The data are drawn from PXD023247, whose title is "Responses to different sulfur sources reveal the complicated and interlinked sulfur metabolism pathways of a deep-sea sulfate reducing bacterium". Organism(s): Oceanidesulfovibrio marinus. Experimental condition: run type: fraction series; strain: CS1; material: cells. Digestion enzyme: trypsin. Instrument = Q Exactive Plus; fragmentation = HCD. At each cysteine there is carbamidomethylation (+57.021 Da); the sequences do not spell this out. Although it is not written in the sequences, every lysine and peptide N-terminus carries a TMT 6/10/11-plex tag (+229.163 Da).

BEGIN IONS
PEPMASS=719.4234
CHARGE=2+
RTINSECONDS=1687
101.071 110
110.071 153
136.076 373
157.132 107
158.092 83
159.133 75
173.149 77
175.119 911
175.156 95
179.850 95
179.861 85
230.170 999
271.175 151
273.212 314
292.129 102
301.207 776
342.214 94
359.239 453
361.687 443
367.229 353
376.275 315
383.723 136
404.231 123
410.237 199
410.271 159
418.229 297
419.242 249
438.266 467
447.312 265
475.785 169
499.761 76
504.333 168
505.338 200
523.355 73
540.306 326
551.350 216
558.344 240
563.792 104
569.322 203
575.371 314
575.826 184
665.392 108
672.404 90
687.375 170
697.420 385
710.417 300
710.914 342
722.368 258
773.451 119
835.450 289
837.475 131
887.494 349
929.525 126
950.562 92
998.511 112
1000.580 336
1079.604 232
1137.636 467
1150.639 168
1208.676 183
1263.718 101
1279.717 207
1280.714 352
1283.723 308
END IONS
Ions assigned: 175.12 [y1]; 359.24 [y3]; 672.40 [y6]; 773.45 [y7]; 887.49 [y8]; 1000.58 [y9]; 1137.64 [y10]; 569.32 [y10^2]; 301.21 [b1]; 438.27 [b2]; 551.35 [b3]; 665.39 [b4]; 383.72 [b5^2]; 837.48 [b6]; 419.24 [b6^2]; 950.56 [b7]; 475.79 [b7^2]; 1079.60 [b8]; 540.31 [b8^2]; 1150.64 [b9]; 575.83 [b9^2]; 1263.72 [b10]; 158.09 [y1-17]; 271.18 [y2-17]; 342.21 [y3-17]; 410.24 [b6-18^2]; 273.21 [a1]; 410.27 [a2]; 523.36 [a3]; 710.42 [p-18^2]; 710.91 [p-17^2]; 110.07 [immonium H]; 230.17 [tag ion]
Candidate sequences:
1. AHLNTAIEALR | 99%
PTMs: only the fixed ones
Chemical formula: C60[13C]4H109N18[15N]O18
Monoisotopic mass: 1436.8303 Da
Intensity explained: 59%
Backbone bonds with an ion: 10 of 10
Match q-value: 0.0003
Precursor neutral mass: 1436.832 Da
Peptide ends: one end was not made by the enzyme
Order taken from the database: none